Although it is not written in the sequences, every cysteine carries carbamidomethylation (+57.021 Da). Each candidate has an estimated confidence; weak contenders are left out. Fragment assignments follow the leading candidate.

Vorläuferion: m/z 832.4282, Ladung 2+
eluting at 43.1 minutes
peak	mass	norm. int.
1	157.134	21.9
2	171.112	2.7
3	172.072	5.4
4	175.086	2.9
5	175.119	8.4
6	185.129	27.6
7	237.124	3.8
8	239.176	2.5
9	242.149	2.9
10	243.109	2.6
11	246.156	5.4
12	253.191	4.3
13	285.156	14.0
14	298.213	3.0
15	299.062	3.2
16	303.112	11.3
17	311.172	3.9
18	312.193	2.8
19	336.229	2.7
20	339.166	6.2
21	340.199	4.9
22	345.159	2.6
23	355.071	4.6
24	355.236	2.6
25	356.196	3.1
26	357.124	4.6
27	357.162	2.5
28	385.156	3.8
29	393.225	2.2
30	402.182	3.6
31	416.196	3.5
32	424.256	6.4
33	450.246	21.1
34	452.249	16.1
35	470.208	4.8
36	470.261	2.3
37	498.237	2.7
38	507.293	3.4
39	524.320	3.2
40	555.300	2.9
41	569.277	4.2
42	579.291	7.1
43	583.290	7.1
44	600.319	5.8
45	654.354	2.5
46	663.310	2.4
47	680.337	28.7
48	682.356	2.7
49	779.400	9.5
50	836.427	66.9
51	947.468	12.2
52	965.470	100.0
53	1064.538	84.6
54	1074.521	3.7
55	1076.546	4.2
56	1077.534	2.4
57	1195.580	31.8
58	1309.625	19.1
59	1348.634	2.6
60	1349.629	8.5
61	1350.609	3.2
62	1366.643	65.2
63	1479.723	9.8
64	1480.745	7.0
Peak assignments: 175.119: y1, 246.156: y2, 393.225: y3, 450.246: y4, 579.291: y5, 680.337: y6, 779.400: y7, 836.427: y8, 965.470: y9, 1064.538: y10, 1195.580: y11, 1309.625: y12, 1366.643: y13, 1479.723: y14, 185.129: b2, 298.213: b3, 355.236: b4, 600.319: b6, 663.310: y6-NH3, 947.468: y9-H2O, 1348.634: y13-H2O, 1349.629: y13-NH3, 452.249: b5-NH3, 583.290: b6-NH3, 682.356: b7-NH3, 157.134: a2, 171.112: internal IG, 172.072: internal GN, 285.156: internal IGN, 303.112: internal GNM, 345.159: internal NMV, 402.182: internal GNMV, 416.196: internal IGNM
Candidate: ALIGNMVEGVTEGFAR (99%)
Elemental formula: C72H118N20O23S
Calculated monoisotopic mass: 1662.8399 Da
Backbone bonds with an ion: 14 of 15
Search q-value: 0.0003
Precursor neutral mass: 1662.842 Da
Order not shown by the fragments: A1-L2

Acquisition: Peptides were generated by digestion with trypsin. Which instrument and fragmentation? Q Exactive HF and HCD.